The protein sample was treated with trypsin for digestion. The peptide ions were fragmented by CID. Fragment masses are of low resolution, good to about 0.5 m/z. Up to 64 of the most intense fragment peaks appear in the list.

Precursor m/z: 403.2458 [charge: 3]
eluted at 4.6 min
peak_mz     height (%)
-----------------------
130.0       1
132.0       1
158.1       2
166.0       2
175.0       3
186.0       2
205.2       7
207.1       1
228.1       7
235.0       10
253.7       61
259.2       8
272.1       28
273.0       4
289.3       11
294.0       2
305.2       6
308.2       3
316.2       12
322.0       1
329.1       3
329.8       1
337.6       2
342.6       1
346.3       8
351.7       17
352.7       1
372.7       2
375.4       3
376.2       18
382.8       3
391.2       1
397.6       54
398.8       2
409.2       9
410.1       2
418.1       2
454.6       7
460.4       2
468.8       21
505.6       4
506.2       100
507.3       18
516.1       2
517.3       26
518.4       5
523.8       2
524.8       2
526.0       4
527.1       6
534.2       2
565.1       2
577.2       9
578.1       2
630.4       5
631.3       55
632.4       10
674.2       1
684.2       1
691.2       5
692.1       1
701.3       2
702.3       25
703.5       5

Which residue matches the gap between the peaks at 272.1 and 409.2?
The spacing comes out at 137.1. That corresponds to histidine (H), residue mass 137.1.

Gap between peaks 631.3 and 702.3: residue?
Taking the difference yields 71.0, in agreement with alanine (A), residue mass 71.0.

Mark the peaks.
175.0,y1 +R
272.1,y2 +P
409.2,y3 +H
205.2,y3++
506.2,y4 +P
253.7,y4++
577.2,y5 +A
289.3,y5++
691.2,y6 +N
346.3,y6++
631.3,b3 +[iTRAQ8plex]-VLN
316.2,b3++
702.3,b4 +A
351.7,b4++
468.8,b6++ +PH
376.2,a1
517.3,b2 or b7++
410.1,y3 isotope
507.3,y4 isotope
578.1,y5 isotope
632.4,b3 isotope
692.1,y6 isotope
703.5,b4 isotope

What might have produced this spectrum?
[iTRAQ8plex]-VLNAPHPR
Confidence in the match: 0.99
Other candidates: n/a

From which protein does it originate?
Glutamine--tRNA ligase (GLN4, P13188), residues 422 to 429.